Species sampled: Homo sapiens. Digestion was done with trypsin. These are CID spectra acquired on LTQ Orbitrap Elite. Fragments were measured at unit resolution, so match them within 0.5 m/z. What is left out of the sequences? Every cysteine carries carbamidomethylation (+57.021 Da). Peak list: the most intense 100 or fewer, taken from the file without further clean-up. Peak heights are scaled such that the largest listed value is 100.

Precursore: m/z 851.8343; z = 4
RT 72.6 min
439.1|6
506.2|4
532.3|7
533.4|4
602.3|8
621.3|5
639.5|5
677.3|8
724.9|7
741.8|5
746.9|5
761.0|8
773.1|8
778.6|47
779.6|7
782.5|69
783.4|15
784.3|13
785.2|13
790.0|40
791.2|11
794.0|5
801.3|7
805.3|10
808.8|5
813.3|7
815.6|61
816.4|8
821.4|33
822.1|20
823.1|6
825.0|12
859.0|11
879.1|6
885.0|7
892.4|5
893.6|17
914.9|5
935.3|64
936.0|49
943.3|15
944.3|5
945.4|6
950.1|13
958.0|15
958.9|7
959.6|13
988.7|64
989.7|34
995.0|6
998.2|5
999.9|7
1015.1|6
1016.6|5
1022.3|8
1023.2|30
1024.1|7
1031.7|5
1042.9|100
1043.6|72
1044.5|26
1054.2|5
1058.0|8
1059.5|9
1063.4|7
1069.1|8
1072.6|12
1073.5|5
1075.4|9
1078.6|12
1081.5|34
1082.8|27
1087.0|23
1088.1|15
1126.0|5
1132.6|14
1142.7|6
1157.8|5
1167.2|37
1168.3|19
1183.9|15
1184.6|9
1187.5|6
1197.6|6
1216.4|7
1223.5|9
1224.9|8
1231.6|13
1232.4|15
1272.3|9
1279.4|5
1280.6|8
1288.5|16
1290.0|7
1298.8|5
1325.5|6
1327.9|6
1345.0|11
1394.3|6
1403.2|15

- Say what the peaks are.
  y5 at 532.3 | y11 at 1197.6 | y15^2 at 893.6 | y16^2 at 958.0 | y19^2 at 1167.2 | y19^3 at 778.6 | y20^2 at 1231.6 | y20^3 at 821.4 | y21^2 at 1288.5 | y22^2 at 1345.0 | y23^3 at 935.3 | y24^3 at 988.7 | y25^3 at 1042.9 | y26^3 at 1081.5 | b4 at 602.3 | b7 at 943.3 | b8 at 1072.6 | b9 at 1232.4 | y18^2 or b26^3 at 1087.0 | b7 isotope at 944.3 | b8 isotope at 1073.5

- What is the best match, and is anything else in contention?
  * YDYCDILECEEECMHCSGENYDGKISK (99%)

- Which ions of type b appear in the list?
  b4, b7, b8 and b9.

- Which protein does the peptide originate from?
  Plasminogen (PLG, P00747), residues 173 to 199.